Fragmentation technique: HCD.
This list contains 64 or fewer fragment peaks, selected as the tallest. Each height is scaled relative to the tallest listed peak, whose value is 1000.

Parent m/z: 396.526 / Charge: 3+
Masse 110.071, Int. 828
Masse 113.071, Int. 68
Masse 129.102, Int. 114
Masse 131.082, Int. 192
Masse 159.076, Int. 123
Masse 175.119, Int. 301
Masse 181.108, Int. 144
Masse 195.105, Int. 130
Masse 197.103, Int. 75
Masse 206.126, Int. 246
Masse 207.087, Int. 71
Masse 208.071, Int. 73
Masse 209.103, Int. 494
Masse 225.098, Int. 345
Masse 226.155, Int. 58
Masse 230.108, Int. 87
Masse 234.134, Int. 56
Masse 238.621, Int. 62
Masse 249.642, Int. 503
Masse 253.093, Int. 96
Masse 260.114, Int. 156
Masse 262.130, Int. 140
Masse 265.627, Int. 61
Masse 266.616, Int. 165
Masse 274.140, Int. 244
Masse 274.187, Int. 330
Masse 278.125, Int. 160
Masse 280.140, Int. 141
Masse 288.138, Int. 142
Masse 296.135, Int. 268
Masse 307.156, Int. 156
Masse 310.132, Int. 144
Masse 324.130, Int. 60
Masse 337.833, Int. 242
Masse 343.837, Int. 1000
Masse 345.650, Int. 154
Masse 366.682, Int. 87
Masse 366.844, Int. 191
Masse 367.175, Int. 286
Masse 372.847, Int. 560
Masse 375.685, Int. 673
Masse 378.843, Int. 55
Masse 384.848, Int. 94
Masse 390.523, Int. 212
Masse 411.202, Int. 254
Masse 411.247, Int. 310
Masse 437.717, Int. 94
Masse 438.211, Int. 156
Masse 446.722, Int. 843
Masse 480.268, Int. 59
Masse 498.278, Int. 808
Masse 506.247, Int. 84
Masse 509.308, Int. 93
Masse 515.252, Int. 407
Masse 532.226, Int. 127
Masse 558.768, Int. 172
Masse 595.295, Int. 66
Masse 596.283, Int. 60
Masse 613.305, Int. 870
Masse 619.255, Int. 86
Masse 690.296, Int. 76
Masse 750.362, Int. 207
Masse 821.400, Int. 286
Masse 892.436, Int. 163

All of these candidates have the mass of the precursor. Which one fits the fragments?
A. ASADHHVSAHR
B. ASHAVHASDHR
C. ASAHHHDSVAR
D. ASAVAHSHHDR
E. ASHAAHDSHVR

Option E: ASHAAHDSHVR. Looking at matched b and y ions, we get 6 for A, 10 for B, 7 for C, 4 for D and 23 for E.

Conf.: near certain, 99%
Ions assigned:
110.07	imm H
131.08	a2
159.08	b2
175.12	y1
181.11	HA-28 internal
197.10	SH-28 internal
206.13	y3^2
207.09	SH-18 internal
209.10	HA internal
225.10	SH internal
249.64	y4^2
253.09	HD internal
274.19	y2
278.13	b3-18
280.14	HAA internal
288.14	b6^2
296.14	b3
307.16	y5^2
324.13	AHD internal
343.84	y9^3
345.65	b7^2
366.68	y6-18^2
367.18	b4
372.85	y10^3
375.69	y6^2
390.52	parent-18^3
411.20	y7^2
411.25	y3
437.72	y8-18^2
438.21	b5
446.72	y8^2
480.27	y4-18
498.28	y4
506.25	y9-18^2
515.25	y9^2
558.77	y10^2
595.30	y5-18
596.28	y5-17
613.31	y5
690.30	b7
750.36	y6
821.40	y7
892.44	y8